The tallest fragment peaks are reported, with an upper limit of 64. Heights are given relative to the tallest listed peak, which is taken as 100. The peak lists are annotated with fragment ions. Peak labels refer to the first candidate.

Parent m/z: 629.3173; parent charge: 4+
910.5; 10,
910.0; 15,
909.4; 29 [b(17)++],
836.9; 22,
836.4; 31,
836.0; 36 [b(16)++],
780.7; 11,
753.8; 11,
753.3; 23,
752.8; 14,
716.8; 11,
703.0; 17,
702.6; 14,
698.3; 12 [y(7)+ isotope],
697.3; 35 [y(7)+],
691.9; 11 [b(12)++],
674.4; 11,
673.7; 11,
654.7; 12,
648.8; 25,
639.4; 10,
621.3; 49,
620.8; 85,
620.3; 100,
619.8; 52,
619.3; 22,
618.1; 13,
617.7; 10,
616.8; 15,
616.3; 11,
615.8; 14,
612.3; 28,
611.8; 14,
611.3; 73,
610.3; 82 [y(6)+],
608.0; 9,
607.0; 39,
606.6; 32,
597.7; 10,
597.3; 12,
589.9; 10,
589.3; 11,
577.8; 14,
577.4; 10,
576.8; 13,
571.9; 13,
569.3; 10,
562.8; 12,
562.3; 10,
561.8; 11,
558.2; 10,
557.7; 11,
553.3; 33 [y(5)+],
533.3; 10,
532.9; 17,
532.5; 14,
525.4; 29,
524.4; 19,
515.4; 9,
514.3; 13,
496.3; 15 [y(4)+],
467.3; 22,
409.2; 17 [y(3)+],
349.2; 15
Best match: ISSSK[iTRAQ8plex]GSLGGGFSSGGFSGGSFSR, probable, 90%
Molecular formula: C101[13C]7H168N31[15N]O37 | Calculated mass: 2513.2453 Da | Bonds covered: 7 of 23 | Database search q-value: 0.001 | Measured neutral mass: 2513.240 Da | Order taken from the database: I1-F12, S13-G16, F22-R24

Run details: The biological material was derived from Homo sapiens. The protein sample was treated with trypsin for digestion. Instrument used: Orbitrap Fusion ETD. Fragmentation used: CID. Fragments were measured at unit resolution, so match them within 0.5 m/z.